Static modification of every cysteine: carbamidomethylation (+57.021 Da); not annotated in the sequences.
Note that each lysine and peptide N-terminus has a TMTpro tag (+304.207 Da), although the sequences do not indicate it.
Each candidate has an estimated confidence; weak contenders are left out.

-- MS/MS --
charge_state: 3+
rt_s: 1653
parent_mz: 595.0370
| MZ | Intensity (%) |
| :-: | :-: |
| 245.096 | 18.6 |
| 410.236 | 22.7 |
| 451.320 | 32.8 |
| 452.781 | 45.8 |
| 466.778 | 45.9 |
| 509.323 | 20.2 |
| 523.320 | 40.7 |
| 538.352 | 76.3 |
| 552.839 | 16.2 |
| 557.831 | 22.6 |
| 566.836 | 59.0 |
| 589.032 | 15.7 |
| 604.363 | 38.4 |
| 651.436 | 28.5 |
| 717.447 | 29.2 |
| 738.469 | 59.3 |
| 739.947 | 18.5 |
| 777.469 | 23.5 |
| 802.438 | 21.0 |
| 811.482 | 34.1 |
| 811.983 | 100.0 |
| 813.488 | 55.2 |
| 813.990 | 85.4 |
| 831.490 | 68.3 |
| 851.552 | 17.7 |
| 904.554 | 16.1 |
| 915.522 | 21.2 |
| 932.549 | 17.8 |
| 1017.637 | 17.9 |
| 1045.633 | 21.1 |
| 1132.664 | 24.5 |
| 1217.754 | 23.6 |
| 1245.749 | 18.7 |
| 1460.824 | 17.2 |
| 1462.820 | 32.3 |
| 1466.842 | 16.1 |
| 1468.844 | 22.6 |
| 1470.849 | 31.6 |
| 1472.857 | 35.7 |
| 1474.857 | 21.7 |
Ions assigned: {"451.32": "y1", "538.35": "y2", "651.44": "y3", "738.47": "y4", "851.55": "y5", "410.24": "b4²⁺", "932.55": "b5", "466.78": "b5²⁺", "1045.63": "b6", "523.32": "b6²⁺", "1132.66": "b7", "566.84": "b7²⁺", "1245.75": "b8", "802.44": "b4-NH3", "915.52": "b5-NH3", "557.83": "b7-H2O²⁺", "904.55": "a5", "1017.64": "a6", "1217.75": "a8", "589.03": "parent-H2O³⁺"}
Top hit: RETQLLSLSK
How sure: 0.99
Alternatives: none close
Chemical formula: C66[13C]14H141N17[15N]4O23 | Calculated monoisotopic mass: 1782.0860 Da | Error: +1.8 ppm | Matched intensity: 45% | Bonds covered: 6 of 9 | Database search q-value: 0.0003 | Protein's organism: Mus musculus | Neutral mass: 1782.089 Da | Residues the ladder does not order: R1-Q4

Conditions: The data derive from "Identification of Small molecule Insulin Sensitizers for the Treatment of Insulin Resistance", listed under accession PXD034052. This one is from Mus musculus. Experimental condition: multiplex: pooled TMTpro-16plex channels of mixed experimental conditions. Enzyme: trypsin. Spectra from Orbitrap Eclipse, fragmentation method HCD.